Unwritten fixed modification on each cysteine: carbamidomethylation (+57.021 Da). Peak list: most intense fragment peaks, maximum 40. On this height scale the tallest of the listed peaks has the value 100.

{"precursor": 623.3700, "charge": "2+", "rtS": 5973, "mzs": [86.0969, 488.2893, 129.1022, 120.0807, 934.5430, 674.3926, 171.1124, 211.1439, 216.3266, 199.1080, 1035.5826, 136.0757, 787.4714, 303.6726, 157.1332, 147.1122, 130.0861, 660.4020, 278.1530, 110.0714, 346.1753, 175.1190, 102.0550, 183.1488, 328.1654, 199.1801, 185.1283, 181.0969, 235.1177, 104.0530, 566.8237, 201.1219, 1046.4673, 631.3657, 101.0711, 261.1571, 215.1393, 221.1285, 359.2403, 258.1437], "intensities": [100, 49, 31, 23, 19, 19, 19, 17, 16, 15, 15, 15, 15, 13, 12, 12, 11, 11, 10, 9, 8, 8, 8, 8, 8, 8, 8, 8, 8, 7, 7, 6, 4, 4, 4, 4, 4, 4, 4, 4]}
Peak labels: imm L/I (86.0969) | imm M (104.0530) | imm F (120.0807) | y1-H2O (129.1022) | y1-NH3 (130.0861) | y1 (147.1122) | int(PT-CO) (171.1124) | int(PT-H2O) (181.0969) | a2 (183.1488) | int(PT) (199.1080) | int(LS) (201.1219) | b2 (211.1439) | int(FL) (261.1571) | y2 (278.1530) | int(PTF-H2O) (328.1654) | int(PTF) (346.1753) | y4 (488.2893) | y10++ (566.8237) | y6 (674.3926) | y7 (787.4714) | y8 (934.5430) | y9 (1035.5826)
Sequence: IPTFLSVPLMK
Probability correct: 0.99
Other candidates: none found
Calculated mass: 1244.7203 Da; Share of listed intensity explained: 74%; Bond coverage: 8 of 10; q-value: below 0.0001; Protein: 2-dehydropantoate 2-reductase (IGS65_006385, A0AAX1K1A5); Species: Streptococcus mutans; Observed mass: 1244.725 Da; Order not fixed by the main ion series: S6-V7, P8-L9

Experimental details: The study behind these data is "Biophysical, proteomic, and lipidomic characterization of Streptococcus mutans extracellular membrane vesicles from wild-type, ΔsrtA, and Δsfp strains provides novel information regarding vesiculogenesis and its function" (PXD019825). The sample under study is from Streptococcus mutans serotype C. Recorded for this sample: material: cytoplasmic membrane; medium: Terleckyj defined medium; genotype: wild type. The enzyme used for digestion was trypsin. Tandem mass spectra were obtained on Q Exactive HF.